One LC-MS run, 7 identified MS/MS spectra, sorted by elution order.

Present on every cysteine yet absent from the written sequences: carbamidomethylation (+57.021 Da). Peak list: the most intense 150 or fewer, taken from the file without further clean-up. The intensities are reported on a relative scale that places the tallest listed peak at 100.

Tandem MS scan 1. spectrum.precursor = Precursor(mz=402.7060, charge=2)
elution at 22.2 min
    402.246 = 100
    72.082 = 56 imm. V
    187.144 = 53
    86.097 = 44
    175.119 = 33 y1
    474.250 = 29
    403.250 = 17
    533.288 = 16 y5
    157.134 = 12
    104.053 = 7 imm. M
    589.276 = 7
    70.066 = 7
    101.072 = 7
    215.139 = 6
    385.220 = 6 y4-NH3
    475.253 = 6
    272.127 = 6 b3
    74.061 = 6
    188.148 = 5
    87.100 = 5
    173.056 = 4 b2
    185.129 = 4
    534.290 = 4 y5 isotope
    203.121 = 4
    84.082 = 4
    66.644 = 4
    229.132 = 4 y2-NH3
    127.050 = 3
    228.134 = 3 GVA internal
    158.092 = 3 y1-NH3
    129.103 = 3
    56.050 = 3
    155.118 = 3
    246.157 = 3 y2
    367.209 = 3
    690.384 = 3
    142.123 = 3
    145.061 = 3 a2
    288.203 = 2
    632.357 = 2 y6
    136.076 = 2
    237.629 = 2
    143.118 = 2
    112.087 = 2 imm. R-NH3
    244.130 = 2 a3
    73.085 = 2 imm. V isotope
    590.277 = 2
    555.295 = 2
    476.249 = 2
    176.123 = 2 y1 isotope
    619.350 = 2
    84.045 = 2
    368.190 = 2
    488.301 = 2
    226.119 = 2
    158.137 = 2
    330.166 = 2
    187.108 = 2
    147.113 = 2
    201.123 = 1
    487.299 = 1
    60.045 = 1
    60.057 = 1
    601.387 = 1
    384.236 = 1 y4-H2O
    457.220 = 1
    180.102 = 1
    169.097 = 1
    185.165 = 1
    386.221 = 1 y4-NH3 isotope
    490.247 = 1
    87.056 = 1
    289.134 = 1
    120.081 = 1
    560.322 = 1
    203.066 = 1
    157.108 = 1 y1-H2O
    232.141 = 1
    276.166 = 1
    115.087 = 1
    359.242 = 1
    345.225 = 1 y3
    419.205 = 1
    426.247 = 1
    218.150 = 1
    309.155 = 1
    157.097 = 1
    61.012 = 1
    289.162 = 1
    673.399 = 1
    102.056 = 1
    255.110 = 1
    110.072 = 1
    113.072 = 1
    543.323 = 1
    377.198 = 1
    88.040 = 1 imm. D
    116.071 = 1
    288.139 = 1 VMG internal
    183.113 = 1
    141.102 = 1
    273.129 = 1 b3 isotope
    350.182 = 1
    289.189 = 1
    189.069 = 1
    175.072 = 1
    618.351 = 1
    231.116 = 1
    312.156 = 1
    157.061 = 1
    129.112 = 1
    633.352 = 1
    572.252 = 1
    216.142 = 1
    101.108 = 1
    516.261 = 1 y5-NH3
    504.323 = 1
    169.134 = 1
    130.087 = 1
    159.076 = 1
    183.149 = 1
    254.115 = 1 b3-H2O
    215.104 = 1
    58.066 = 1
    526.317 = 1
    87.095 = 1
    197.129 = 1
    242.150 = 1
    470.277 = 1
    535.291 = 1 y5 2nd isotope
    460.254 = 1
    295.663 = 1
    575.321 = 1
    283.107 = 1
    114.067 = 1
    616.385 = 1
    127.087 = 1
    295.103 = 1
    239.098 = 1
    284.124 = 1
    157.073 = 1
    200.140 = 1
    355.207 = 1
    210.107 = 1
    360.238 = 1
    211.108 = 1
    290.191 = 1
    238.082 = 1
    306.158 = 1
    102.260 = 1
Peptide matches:
  GDVMGVAR - secure, 98%
Formula: C32H57N11O11S
Matched intensity: 28%
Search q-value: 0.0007
From protein: Cyclic pyranopterin monophosphate synthase (moaC, A1B3Y8)

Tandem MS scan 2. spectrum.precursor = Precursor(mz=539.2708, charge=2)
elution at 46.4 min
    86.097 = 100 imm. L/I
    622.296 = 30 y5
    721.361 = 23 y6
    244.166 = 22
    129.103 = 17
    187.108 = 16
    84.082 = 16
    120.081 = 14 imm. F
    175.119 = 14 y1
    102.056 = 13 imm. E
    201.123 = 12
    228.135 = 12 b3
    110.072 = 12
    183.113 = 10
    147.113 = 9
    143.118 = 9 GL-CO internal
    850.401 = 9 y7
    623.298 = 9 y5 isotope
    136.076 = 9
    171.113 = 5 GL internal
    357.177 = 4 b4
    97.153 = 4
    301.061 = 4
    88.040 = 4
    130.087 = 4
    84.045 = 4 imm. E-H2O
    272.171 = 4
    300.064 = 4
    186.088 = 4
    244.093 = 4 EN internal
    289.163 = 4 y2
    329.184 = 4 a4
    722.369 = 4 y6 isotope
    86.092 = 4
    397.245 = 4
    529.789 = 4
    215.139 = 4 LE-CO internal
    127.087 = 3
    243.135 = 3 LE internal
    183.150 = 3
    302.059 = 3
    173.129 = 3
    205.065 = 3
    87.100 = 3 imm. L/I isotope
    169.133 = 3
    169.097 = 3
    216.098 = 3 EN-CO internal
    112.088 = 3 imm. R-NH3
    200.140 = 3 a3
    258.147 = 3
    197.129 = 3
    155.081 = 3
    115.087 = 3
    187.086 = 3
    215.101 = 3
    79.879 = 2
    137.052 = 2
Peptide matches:
  GGLEVGFENR - secure, 99%
Formula: C46H72N14O16
Matched intensity: 58%
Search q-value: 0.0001
From protein: Oxidoreductase domain protein (Pden_4437, A1BAF7)

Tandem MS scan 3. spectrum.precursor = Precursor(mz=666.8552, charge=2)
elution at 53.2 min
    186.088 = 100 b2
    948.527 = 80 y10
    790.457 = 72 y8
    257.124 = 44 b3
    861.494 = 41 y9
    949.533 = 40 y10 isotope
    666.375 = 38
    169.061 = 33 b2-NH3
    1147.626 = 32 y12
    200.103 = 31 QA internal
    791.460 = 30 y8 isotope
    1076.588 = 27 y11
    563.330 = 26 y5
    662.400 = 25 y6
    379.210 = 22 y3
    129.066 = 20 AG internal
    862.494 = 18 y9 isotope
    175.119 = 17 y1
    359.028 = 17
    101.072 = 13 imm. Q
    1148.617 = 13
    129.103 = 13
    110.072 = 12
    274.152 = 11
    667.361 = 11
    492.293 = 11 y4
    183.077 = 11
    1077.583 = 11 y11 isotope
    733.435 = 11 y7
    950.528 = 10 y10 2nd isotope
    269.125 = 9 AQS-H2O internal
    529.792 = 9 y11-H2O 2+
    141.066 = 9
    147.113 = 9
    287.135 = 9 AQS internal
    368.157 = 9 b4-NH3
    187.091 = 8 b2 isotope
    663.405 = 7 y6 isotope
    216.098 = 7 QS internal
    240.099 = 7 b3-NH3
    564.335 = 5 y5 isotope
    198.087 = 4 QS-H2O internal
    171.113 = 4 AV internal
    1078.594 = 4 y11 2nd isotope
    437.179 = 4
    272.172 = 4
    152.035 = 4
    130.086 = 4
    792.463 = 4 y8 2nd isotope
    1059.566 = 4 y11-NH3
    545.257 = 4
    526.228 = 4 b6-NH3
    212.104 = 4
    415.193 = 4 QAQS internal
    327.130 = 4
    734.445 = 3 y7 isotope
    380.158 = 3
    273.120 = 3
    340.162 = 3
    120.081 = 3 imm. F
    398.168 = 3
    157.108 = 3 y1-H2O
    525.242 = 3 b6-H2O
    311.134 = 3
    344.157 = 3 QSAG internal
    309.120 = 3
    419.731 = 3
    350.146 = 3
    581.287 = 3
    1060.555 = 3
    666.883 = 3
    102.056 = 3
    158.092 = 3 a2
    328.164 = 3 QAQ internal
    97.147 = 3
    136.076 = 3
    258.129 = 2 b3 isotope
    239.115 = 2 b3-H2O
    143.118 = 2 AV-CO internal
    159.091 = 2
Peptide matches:
  GQAQSAGAVALGFR - secure, 99%
Formula: C57H93N19O18
Matched intensity: 80%
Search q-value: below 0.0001
From protein: Hydrogenobyrinate a,c-diamide synthase (cobB, A1B534)

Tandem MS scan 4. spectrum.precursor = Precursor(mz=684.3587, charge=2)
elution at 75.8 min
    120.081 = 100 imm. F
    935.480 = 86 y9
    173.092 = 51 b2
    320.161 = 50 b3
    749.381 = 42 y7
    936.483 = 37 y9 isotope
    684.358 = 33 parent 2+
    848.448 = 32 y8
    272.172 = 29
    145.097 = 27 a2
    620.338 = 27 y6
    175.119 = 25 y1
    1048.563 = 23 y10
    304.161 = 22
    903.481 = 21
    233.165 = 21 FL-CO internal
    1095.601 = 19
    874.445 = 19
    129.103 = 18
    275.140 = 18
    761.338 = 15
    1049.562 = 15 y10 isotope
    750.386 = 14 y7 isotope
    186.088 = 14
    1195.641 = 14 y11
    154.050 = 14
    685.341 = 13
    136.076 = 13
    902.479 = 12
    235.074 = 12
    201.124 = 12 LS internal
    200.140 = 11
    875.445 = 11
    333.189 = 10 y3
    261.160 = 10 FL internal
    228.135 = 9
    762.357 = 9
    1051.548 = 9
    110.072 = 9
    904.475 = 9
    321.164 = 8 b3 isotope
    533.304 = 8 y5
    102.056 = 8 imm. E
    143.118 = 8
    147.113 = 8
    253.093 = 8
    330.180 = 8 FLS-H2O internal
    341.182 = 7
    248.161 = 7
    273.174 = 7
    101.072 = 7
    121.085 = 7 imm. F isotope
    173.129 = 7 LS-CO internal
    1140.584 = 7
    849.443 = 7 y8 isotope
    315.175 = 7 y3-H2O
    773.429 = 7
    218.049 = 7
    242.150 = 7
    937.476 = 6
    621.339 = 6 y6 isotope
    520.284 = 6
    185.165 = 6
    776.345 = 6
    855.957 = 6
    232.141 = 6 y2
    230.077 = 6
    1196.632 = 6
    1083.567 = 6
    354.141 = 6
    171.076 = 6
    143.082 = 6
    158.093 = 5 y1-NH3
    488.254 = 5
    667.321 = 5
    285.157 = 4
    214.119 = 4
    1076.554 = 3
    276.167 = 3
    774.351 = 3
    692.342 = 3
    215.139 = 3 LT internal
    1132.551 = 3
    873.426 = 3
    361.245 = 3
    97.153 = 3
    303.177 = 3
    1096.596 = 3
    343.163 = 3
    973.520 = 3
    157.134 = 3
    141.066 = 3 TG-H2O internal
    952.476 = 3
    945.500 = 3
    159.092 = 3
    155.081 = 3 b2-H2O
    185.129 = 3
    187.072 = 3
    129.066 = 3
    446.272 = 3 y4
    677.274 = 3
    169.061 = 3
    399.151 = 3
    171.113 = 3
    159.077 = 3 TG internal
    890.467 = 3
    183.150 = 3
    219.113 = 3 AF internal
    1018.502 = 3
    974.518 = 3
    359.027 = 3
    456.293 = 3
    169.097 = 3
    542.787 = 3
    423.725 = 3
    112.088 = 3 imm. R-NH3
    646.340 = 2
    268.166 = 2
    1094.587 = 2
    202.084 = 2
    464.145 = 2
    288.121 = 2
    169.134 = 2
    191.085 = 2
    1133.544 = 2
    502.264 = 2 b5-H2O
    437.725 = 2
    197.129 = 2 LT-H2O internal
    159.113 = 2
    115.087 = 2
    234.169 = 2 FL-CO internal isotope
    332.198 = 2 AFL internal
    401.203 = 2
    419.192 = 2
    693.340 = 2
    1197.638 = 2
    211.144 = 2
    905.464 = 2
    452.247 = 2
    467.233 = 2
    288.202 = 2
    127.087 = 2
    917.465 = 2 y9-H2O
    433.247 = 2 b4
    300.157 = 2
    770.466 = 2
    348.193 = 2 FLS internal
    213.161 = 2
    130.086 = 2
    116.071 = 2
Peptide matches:
  TAFLSVESSLTGR - probable, 90%
Formula: C59H98N16O21
Matched intensity: 54%
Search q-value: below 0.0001
From protein: Single-stranded-DNA-specific exonuclease RecJ (Pden_1877, A1B378)

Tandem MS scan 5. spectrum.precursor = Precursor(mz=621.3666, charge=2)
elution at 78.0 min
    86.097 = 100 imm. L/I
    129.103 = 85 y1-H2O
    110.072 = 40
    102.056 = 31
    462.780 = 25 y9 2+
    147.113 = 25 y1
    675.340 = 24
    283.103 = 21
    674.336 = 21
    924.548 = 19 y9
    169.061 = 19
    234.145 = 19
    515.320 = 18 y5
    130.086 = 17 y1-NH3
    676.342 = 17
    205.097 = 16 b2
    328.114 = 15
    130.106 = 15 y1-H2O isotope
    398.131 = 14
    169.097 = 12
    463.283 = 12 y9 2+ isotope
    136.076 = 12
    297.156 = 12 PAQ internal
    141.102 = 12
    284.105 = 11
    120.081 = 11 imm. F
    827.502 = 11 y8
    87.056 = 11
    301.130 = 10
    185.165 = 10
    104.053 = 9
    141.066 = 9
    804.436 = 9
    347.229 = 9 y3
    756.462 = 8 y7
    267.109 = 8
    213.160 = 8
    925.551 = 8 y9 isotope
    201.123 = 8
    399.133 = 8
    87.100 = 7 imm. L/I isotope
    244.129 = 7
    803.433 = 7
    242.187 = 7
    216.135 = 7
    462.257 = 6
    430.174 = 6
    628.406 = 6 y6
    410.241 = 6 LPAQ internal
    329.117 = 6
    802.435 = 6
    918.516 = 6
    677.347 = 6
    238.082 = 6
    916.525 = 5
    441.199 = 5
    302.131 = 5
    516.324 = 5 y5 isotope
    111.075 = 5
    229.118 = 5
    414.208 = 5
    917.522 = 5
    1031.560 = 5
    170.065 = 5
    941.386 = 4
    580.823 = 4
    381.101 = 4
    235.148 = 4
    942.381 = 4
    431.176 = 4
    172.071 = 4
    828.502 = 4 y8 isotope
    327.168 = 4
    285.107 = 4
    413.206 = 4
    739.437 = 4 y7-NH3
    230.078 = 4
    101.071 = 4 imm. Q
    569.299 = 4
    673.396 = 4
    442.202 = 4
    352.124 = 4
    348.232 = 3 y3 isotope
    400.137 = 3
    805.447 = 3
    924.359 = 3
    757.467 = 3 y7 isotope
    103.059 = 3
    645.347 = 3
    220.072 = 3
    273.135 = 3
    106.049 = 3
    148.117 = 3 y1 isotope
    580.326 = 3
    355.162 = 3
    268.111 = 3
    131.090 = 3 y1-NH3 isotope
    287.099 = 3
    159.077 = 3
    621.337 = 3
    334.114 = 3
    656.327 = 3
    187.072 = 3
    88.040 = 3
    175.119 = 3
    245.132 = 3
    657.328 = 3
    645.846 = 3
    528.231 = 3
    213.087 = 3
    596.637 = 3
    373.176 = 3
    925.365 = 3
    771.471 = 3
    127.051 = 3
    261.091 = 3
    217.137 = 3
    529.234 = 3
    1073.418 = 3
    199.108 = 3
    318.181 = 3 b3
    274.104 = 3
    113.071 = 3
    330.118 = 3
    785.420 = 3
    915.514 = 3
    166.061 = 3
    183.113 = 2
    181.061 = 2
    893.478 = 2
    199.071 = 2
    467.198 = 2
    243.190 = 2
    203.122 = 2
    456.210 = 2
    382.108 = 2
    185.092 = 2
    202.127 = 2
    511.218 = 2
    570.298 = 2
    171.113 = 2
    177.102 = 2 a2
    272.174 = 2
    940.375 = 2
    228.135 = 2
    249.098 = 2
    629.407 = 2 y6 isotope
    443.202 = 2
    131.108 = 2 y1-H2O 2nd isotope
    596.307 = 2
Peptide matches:
  FGLPAQLPATVK - secure, 99%
Formula: C59H96N14O15
Matched intensity: 39%
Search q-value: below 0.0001
From protein: Metal dependent phosphohydrolase (Pden_2783, A1B5S3)

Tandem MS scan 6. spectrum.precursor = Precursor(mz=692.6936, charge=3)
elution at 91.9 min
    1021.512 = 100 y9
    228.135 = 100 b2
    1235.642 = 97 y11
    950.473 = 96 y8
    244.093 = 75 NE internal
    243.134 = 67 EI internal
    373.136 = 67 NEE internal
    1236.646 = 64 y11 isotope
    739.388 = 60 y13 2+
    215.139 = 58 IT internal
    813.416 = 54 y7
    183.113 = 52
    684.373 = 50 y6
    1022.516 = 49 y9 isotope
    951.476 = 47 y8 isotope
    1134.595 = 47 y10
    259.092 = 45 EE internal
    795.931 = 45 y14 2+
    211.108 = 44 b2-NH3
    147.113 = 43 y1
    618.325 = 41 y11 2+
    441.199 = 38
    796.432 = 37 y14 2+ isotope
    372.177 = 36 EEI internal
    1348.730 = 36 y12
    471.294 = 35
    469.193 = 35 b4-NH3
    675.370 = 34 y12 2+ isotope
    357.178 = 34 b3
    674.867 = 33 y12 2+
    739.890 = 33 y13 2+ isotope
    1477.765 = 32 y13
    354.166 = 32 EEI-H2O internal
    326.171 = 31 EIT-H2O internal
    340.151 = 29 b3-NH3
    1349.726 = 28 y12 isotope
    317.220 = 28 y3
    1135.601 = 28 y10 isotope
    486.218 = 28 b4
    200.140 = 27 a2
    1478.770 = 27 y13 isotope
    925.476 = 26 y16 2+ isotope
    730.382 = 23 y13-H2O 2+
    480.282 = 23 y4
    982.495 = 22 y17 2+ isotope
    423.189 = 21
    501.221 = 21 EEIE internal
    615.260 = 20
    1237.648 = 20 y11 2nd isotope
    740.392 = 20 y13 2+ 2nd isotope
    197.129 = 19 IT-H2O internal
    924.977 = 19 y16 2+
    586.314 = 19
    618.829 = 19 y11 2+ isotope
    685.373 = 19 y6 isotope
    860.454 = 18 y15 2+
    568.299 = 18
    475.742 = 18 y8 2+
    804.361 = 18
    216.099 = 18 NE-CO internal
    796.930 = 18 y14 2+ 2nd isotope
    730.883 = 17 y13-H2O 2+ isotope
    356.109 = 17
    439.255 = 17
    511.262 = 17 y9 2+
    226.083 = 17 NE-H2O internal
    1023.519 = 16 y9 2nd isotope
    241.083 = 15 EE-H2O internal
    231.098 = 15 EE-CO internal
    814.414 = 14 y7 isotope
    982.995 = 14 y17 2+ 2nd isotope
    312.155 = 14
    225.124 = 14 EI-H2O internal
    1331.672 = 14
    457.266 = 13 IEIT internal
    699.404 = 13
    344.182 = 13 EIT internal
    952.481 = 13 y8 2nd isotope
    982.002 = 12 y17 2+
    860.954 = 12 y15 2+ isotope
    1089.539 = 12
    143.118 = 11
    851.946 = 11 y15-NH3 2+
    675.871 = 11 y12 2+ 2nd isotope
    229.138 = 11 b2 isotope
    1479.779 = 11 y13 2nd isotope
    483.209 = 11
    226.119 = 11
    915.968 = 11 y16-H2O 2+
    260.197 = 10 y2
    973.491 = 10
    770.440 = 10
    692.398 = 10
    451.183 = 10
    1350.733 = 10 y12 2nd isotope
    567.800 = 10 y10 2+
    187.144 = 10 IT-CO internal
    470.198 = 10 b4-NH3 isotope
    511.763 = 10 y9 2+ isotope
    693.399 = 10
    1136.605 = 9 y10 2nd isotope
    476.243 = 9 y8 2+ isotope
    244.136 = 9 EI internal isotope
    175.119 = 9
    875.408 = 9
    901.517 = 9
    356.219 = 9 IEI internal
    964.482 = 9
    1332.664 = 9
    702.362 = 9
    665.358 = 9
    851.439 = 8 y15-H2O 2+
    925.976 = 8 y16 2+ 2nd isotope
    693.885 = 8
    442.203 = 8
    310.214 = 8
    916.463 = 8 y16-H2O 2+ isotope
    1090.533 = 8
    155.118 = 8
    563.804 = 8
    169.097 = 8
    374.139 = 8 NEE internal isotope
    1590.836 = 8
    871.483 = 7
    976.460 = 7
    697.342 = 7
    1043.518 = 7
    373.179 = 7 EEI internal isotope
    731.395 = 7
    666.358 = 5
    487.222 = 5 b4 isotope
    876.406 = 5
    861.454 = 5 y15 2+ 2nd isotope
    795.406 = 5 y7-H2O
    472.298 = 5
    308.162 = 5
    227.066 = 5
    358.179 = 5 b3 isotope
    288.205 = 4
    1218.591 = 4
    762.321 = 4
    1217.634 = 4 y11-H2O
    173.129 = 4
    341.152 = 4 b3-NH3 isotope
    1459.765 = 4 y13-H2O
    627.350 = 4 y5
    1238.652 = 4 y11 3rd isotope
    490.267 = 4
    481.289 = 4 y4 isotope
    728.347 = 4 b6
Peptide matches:
  INEEIEITLAHEGFYGIK - secure, 99%
Formula: C95H146N22O30
Matched intensity: 81%
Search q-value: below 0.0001
From protein: Pseudoazurin (Pden_2983, A1B6C2)

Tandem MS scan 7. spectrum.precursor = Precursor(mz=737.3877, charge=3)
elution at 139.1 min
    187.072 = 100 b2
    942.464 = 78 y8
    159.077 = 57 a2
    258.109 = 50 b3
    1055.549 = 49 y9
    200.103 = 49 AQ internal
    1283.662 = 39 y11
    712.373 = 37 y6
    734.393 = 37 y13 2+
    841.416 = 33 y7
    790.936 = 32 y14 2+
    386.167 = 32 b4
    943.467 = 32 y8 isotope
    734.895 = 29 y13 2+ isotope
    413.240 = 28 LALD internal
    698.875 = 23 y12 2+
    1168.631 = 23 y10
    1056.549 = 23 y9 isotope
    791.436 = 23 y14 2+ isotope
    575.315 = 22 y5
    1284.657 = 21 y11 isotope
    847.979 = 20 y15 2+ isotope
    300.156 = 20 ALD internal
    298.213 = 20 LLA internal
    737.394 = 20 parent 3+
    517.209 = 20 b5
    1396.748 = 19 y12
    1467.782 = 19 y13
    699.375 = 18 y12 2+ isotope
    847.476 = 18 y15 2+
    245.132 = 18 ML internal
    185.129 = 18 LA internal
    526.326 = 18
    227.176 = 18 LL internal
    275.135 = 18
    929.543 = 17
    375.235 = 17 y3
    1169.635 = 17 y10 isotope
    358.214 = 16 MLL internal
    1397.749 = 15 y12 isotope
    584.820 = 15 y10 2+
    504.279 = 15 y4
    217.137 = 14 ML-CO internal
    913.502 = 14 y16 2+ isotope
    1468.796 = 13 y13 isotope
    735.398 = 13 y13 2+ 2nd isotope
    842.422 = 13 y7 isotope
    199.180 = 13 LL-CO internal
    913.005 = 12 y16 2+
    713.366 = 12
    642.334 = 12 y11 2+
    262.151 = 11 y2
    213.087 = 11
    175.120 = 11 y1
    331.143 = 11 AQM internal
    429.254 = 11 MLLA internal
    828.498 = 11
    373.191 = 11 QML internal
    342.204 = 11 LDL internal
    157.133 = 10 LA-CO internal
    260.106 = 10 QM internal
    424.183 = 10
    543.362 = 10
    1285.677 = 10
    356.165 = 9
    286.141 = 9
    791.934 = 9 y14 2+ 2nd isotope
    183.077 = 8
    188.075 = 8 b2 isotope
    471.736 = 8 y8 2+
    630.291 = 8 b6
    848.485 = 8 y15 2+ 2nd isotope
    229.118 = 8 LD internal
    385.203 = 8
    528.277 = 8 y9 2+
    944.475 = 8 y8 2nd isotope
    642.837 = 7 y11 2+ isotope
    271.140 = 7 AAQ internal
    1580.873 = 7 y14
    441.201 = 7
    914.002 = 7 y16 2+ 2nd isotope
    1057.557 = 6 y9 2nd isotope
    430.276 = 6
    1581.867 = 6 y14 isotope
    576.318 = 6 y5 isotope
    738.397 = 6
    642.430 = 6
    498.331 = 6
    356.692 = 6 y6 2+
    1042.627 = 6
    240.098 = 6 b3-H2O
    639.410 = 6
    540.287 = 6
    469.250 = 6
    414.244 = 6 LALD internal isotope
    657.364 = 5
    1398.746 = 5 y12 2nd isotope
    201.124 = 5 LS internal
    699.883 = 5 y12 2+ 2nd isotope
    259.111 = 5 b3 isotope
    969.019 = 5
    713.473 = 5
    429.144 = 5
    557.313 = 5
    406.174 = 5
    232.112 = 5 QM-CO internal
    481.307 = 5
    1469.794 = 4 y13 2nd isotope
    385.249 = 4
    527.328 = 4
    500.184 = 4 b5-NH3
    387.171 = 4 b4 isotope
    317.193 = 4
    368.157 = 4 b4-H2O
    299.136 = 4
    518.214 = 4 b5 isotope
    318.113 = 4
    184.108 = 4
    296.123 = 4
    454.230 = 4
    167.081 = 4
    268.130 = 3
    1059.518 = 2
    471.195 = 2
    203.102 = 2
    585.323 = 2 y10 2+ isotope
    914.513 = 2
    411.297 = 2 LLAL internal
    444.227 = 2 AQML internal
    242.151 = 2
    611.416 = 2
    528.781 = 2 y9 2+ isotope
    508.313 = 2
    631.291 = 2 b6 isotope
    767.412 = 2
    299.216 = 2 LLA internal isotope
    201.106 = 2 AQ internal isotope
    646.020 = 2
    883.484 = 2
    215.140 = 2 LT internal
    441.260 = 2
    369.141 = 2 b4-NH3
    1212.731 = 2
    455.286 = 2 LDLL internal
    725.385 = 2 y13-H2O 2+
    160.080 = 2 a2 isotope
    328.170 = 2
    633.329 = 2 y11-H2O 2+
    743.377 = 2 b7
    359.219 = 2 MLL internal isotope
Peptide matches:
  DAAQMLLALDLLTEHAELSR - secure, 99%
Formula: C95H160N26O32S
Matched intensity: 83%
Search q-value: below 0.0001
From protein: GCN5-related N-acetyltransferase (Pden_3695, A1B8B8)

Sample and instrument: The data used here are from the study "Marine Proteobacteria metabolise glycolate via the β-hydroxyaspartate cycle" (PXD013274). Sample species: Paracoccus denitrificans PD1222. Mid-exponential cells in minimal medium with succinate or glycolate; SDS lysis with heat and sonication, TCEP reduction, iodoacetamide alkylation, SP3 cleanup, trypsin digestion, C18 desalting; LC-MS/MS on Q Exactive. Conditions of this sample: strain: PD1222; material: cells; time: mid-exponential phase; extract: SDS lysate, tryptic peptides (SP3). Proteolysis was carried out with trypsin. Data were collected on Q Exactive.